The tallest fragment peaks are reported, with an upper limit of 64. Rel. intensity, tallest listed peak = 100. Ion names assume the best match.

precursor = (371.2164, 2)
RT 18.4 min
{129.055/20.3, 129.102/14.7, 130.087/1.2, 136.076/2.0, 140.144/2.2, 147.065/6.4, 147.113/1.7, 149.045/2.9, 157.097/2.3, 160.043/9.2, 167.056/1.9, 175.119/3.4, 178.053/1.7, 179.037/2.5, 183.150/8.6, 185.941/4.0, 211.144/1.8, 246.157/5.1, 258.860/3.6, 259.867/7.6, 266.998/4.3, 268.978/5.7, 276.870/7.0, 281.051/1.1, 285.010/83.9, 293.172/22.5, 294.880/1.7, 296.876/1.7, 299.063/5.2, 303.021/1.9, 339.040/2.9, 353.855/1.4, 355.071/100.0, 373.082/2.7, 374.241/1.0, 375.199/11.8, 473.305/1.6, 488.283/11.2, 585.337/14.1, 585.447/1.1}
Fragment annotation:
  129.102 a2
  157.097 b2
  175.119 y1
  246.157 y2
  293.172 y5(2+)
  375.199 y3
  488.283 y4
  585.337 y5
Peptide candidates: {"GVPIEAR": "firm"}
Chemical formula: C32H56N10O10
Calculated mass: 740.4181 Da
Mass error: +0.2 ppm
Explained intensity: 22%
Backbone bonds with an ion: 5 of 6
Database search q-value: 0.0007
Neutral mass: 740.418 Da
Order taken from the database: G1-V2

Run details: Enzyme: trypsin. Instrument and fragmentation method: LTQ Orbitrap Elite, HCD.